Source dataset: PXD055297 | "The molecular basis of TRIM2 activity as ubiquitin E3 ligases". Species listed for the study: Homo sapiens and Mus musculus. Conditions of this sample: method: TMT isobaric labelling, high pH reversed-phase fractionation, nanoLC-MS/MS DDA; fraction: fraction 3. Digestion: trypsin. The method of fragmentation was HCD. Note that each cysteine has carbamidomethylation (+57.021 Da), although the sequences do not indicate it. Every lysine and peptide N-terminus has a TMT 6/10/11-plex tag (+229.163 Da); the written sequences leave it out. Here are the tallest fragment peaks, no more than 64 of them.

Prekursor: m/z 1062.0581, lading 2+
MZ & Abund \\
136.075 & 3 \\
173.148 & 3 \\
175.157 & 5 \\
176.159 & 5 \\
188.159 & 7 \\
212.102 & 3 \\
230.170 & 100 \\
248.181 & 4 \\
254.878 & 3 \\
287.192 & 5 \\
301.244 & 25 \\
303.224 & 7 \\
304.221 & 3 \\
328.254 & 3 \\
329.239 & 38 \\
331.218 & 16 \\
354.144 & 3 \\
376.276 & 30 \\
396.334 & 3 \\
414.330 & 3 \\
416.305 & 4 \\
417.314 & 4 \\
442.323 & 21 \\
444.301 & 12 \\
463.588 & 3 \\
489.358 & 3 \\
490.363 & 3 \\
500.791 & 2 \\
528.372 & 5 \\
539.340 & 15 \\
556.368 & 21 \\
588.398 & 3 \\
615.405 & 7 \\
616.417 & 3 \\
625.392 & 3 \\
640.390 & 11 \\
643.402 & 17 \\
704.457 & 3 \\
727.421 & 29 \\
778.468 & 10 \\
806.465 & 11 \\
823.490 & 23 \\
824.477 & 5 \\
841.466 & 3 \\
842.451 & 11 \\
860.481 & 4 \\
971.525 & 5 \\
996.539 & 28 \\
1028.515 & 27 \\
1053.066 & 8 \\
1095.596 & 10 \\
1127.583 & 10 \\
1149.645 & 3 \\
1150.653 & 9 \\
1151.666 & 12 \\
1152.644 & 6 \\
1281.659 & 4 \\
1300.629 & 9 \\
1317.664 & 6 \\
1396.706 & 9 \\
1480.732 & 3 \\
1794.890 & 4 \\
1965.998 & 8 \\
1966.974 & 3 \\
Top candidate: VLNSYW[Trp->Kynurenin]VGEDSTYK (prob. 90%)
Chemical formula: C91[13C]8H149N19[15N]2O30
Calculated monoisotopic mass: 2122.0988 Da
Precursor mass error: +1.3 ppm
Explained intensity: 73%
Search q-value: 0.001
Residues whose order the peaks leave open: none
Explained peaks: y_1 (376.276), y_2 (539.340), y_3 (640.390), y_4 (727.421), y_5 (842.451), y_7 (1028.515), y_8 (1127.583), y_9 (1317.664), y_10 (1480.732), y_13 (1794.890), b_1 (329.239), b_2 (442.323), b_3 (556.368), b_4 (643.402), b_5 (806.465), b_6 (996.539), b_7 (1095.596), b_8 (1152.644), b_9 (1281.659), b_10 (1396.706), y_9-NH3 (1300.629), b_4-H2O (625.392), a_1 (301.244), a_2 (414.330), a_3 (528.372), a_4 (615.405), a_5 (778.468), p-H2O^2 (1053.066), internal YW[Trp->Kynurenin] (354.144), Y immonium (136.075), cleaved tag (230.170)